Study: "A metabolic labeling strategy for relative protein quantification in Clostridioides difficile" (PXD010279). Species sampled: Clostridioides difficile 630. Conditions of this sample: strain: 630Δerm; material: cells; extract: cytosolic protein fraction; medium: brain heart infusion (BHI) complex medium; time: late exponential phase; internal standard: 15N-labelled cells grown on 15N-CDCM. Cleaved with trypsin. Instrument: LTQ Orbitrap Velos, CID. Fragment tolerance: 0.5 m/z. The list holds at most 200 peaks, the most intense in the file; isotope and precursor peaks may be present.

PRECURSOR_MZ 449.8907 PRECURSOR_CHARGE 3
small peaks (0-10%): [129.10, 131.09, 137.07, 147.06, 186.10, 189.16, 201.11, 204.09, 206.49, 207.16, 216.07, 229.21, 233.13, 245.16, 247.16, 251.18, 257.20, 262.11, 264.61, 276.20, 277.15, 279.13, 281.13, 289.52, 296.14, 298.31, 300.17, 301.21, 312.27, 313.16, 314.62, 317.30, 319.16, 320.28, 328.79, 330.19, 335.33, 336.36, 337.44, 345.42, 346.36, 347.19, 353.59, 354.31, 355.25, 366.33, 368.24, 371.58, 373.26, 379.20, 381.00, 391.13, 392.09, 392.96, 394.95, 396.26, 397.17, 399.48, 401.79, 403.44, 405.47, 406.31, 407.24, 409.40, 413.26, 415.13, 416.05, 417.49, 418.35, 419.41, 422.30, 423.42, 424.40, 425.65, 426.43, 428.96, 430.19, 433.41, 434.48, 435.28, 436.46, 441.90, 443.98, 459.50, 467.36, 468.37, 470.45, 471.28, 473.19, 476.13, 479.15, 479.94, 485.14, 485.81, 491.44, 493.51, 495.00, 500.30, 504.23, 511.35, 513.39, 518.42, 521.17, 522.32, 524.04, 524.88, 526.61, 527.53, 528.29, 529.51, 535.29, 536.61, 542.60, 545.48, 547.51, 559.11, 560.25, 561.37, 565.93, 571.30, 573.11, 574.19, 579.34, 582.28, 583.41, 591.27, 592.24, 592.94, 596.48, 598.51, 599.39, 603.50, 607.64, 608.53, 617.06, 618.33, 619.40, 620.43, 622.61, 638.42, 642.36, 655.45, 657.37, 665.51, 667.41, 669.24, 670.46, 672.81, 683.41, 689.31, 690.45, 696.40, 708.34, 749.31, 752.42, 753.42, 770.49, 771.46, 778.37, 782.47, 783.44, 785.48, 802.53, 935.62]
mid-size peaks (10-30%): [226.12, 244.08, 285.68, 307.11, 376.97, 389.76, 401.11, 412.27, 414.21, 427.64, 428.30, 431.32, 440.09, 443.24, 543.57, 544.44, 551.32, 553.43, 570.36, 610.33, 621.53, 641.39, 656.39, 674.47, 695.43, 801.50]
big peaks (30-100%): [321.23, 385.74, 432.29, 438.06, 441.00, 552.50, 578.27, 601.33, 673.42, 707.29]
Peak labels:
m/z 276.20: y2
m/z 285.68: b5++
m/z 312.27: b6-H2O++
m/z 321.23: b6++
m/z 385.74: b7++
m/z 389.76: y7++
m/z 407.24: y3
m/z 414.21: b8++
m/z 570.36: b5
m/z 571.30: b5 isotope
m/z 578.27: y5
m/z 579.34: y5 isotope
m/z 601.33: b11++
m/z 610.33: y11++
m/z 641.39: b6
m/z 642.36: b6 isotope
m/z 707.29: y6
m/z 708.34: y6 isotope
m/z 778.37: y7
Leading candidate: KALQEAEGNMEK - very high, 99%
Elemental formula: C55H94N16O21S
Calculated mass: 1346.6500 Da
Matched intensity: 21%
Bonds covered: 8 of 11
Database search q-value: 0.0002
Protein: Elongation factor Ts (tsf, Q185S9)
Organism: Clostridioides difficile
Order not shown by the fragments: A2-E5